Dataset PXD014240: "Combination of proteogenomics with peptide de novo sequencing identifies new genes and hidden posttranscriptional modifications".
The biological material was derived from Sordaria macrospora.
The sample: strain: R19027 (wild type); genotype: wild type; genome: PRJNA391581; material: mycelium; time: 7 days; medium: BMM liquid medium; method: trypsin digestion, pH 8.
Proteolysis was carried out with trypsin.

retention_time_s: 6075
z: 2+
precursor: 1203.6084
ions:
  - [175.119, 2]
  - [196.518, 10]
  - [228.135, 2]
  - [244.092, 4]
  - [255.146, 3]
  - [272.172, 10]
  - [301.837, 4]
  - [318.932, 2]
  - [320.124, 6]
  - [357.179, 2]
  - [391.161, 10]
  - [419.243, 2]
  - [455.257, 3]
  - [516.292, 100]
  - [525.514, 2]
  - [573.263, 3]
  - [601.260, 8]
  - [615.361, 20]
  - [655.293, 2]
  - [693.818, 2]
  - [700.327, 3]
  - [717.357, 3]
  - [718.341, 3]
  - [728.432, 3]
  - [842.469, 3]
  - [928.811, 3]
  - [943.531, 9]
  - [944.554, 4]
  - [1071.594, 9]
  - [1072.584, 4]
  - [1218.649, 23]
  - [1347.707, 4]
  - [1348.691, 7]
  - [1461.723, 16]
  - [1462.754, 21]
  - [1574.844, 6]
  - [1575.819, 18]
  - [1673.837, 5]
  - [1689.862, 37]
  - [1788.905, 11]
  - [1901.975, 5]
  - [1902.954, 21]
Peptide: FDGALNVDLNEFQTNLVPFPR
Conf.: almost certain, 99%
Modifications: none | Theoretical neutral mass: 2405.2016 Da | Explained intensity: 71% | Backbone bonds with an ion: 15 of 20 | Source protein: Tubulin alpha chain (SMACR_04628, A0A8S9A4Y9) | Protein positions: 245-265 | Species: Sordaria macrospora | Order taken from the database: F1-G3, L9-N10, T14-L16
Peak labels:
175.12  y1
272.17  y2
419.24  y3
516.29  y4
615.36  y5
943.53  y8
1071.59  y9
1218.65  y10
1347.71  y11
1574.84  y13
1689.86  y14
1788.91  y15
1902.95  y16
320.12  b3
391.16  b4
717.36  b7
255.15  y2-NH3
601.26  b6-NH3
700.33  b7-NH3
228.14  internal LN
244.09  internal NE
357.18  internal LNE